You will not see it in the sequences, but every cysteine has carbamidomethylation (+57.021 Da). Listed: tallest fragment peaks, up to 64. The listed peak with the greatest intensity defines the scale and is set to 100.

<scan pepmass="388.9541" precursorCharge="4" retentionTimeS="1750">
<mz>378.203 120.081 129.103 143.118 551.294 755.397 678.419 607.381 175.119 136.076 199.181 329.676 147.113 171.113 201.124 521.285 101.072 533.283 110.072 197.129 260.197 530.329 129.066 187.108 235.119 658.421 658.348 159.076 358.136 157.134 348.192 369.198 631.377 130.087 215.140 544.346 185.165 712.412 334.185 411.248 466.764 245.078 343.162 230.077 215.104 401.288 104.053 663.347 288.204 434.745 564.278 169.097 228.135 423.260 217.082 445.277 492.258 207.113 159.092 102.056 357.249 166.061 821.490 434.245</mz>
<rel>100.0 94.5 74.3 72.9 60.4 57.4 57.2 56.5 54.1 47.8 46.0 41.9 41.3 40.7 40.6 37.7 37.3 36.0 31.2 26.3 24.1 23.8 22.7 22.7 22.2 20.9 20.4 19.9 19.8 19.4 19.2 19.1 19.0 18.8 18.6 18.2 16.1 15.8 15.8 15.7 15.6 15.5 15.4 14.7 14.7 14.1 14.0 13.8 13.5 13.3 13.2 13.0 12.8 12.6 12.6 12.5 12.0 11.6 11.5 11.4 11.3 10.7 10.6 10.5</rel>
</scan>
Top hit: GAVDGGLDIPHSMKR
Confidence: very strong, 99%
Mods: none | Chemical formula: C65H109N21O21S | Calculated mass: 1551.7828 Da | Mass error: +2.9 ppm | Share of listed intensity explained: 29% | Bonds covered: 9 of 14 | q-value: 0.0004 | Neutral mass: 1551.787 Da
Peaks accounted for:
y6^2	378.20
y6	755.40
y1	175.12
y5^2	329.68
y4	521.29
a2	101.07
immonium H	110.07
b2	129.07
y5	658.35
y6-H2O^2	369.20
b4	343.16
int DGG	230.08
immonium M	104.05
y7^2	434.75
b3	228.14
y8^2	492.26

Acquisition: Sample source (organism): Actinia fragacea. Sample details: extract: SDT buffer protein extract, trypsin digest. Proteolytic enzyme: trypsin. The spectra come from Q Exactive HF, and fragmentation was by HCD.